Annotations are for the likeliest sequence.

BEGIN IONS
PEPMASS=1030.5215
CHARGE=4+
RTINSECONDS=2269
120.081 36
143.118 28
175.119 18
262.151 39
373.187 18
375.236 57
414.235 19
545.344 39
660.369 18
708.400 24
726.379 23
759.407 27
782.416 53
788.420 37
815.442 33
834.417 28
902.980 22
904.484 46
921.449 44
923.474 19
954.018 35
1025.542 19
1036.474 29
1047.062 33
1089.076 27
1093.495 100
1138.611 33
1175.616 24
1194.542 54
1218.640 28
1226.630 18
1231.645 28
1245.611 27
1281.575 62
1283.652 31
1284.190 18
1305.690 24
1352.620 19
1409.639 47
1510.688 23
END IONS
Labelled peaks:
175.119: y1 +R
262.151: y2 +S
375.236: y3 +L
545.344: y5 +GI
660.369: y6 +D
834.417: y7 +C[Propionamide]
921.449: y8 +S
1036.474: y9 +D
1093.495: y10 +G
1194.542: y11 +T
1281.575: y12 +S
1352.620: y13 +A
1409.639: y14 +G
1510.688: y15 +T
414.235: b5
902.980: b18++
1089.076: b21++ +PFQ
726.379: b21+++
1138.611: b22++ +V
759.407: b22+++
788.420: b23+++ +S
1231.645: b24++ +V
143.118: a2
373.187: int(PFQ)
120.081: F immonium
Rank 1: AVTAALAKIAEAEHEKGNPFQVSVFTGASTGDSC[Propionamide]DGILSR
Probability correct: 90%
Runners-up: -
PTMs: propionamide on C34 | Precursor mass error: +4.6 ppm | Intensity explained: 67% | Protein match: Succinate CoA transferase (Amuc_0206, B2UMA1) | Species: Akkermansia muciniphila | Precursor neutral mass: 4118.057 Da | Order not shown by the fragments: A1-A5, L6-N18, P19-Q21, G36-I37

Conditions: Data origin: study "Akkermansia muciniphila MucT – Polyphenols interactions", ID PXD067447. The biological source of the sample is Akkermansia muciniphila ATCC BAA-835. Conditions of this sample: strain: MucT (ATCC BAA-835); material: cells; medium: basal medium; treatment: vehicle control; time: 12 h. The peptides result from digestion with trypsin. Mass spectrometer: Orbitrap Exploris 480. Fragmentation method: HCD.